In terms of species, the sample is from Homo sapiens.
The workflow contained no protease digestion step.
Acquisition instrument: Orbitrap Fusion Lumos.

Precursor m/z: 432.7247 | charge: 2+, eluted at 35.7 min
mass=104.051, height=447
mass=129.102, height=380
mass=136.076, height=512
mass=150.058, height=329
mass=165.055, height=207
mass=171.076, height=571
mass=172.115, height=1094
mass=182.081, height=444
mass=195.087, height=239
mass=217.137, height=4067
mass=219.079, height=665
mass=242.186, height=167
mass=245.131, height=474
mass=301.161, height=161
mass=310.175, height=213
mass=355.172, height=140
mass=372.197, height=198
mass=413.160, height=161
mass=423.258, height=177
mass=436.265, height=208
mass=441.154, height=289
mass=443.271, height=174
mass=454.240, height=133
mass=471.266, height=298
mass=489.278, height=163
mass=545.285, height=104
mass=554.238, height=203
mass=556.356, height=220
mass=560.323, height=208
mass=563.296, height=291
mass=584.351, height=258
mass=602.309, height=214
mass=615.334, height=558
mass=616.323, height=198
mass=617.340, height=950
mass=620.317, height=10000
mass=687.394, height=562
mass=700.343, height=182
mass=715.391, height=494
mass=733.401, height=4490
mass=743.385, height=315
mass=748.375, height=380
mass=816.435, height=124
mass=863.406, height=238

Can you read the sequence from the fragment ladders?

The precursor's neutral mass is 863.435 Da, given m/z 432.7247 and charge 2+.

Start at 19.018 (water plus a proton) and follow the y series from the C-terminus:
y1 150.058: +131.040 = M
y 563.296: +413.238 = an unassigned stretch
y 620.317: +57.021 = G
y 733.401: +113.084 = L/I
Last y -> MH+ (whole peptide): 131.04 = M

b-ion series, N-terminus onward, starting at 1.007 (a proton):
b2 245.131: +244.124 = a gap that fits F + P, or L/I + M (order open)
b 545.285: +300.154 = an unassigned stretch
b 616.323: +71.038 = A
b 715.391: +99.068 = V
Subtracting water and the last b ion from MH+: 131.04 = M

From b 545.285, y 563.296 and the neutral mass: 243.13 = a gap that fits D + K, or R + S (order open)

Result: MLG[243.13]AVM, incomplete where a mass is shown. Any L could be I.

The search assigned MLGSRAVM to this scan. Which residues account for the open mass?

SR accounts for the 243.13 gap (calc. 243.133).
Peptide mass: 863.436 Da (calculated).

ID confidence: 99%
Ion assignments: 104.051 M immonium; 150.058 y1+; 217.137 a2+; 245.131 b2+; 301.161 int. GSR; 372.197 int. GSRA; 545.285 b5+; 563.296 y5+; 602.309 y6-H2O+; 616.323 b6+; 620.317 y6+; 687.394 a7+; 715.391 b7+; 733.401 y7+